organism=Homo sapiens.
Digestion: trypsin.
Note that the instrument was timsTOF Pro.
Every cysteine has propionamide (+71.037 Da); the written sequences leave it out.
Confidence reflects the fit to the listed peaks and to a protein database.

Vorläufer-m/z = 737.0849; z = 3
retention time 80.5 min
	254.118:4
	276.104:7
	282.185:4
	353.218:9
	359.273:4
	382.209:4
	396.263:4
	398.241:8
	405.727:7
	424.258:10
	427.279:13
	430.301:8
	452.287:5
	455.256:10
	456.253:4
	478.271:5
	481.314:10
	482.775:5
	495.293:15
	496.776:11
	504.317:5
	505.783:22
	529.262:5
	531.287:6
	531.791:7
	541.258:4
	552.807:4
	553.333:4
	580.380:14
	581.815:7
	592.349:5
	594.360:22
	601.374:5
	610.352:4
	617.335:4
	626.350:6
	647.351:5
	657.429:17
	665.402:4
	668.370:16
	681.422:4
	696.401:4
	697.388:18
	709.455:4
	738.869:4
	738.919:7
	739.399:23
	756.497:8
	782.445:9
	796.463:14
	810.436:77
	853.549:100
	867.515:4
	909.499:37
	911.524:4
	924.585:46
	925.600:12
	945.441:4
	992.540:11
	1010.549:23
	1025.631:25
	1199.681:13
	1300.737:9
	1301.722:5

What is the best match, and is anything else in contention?
(ac)-ASEKPLAAVTCTAPVNIAVIK
P(correct): 99%

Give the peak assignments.
y8 (853.549); b8 (810.436); y9 (924.585); b9 (909.499); y10 (1025.631); b10 (1010.549); b7 (739.399); internal-PVNIAV (594.360); b10²⁺ (505.783); y6 (657.429); b6 (668.370); internal-PVNIA (495.293); y11 (1199.681); y8²⁺ (427.279); b10-H2O (992.540); b10-H2O²⁺ (496.776); internal-PVNI (424.258); b9²⁺ (455.256); y12 (1300.737); a8 (782.445); internal-PLAA (353.218); y4 (430.301); internal-VNIA (398.241); y7 (756.497); b8²⁺ (405.727); internal-TC (276.104); y10-H2O²⁺ (504.317); internal-PLAAV (452.287); internal-APVN (382.209); internal-PLAAVT (553.333); y17-H2O²⁺ (867.515)

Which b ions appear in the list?
b6, b7, b8, b9 and b10.

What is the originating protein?
Diphosphomevalonate decarboxylase (MVD, P53602), residues 2 to 22.

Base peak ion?
Identity of m/z 853.549: y8 - the last 8 residues (PVNIAVIK), charge 1+.

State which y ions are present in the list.
y4, y6, y7, y8, y9, y10, y11 and y12.